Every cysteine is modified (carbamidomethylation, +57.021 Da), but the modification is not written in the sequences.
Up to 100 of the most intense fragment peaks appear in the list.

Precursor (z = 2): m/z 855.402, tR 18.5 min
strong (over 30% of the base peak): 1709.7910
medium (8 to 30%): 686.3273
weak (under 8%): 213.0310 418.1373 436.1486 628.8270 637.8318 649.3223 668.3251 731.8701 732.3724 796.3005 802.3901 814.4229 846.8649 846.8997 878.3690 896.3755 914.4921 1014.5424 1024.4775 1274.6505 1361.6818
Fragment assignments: y6 at 686.3273, y7 +K at 814.4229, y9 +TV at 1014.5424, y11 +PY at 1274.6505, y11++ at 637.8318, y12 +S at 1361.6818, y13++ +T at 731.8701, b4 at 436.1486, b8 at 896.3755, b9 +K at 1024.4775, y11-H2O++ at 628.8270, b4-H2O at 418.1373, b8-H2O at 878.3690, precursor-NH3++ at 846.8997, precursor at 1709.7910, y13++ isotope at 732.3724
Top hit: SCTSPYTVKPGQCPK (high)
Molecular formula: C72H116N20O24S2
Monoisotopic mass: 1708.7913 Da
Share of listed intensity explained: 94%
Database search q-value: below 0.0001
Measured neutral mass: 1708.789 Da

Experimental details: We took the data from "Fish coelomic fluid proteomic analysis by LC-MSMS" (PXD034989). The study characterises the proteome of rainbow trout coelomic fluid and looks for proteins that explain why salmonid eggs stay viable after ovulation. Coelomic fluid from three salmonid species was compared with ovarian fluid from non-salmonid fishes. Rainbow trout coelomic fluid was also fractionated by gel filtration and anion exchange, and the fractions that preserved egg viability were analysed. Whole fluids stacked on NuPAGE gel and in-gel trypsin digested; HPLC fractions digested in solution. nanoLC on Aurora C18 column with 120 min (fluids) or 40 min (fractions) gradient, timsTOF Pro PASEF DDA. The proteins underwent trypsin digestion. MS/MS acquired on timsTOF Pro.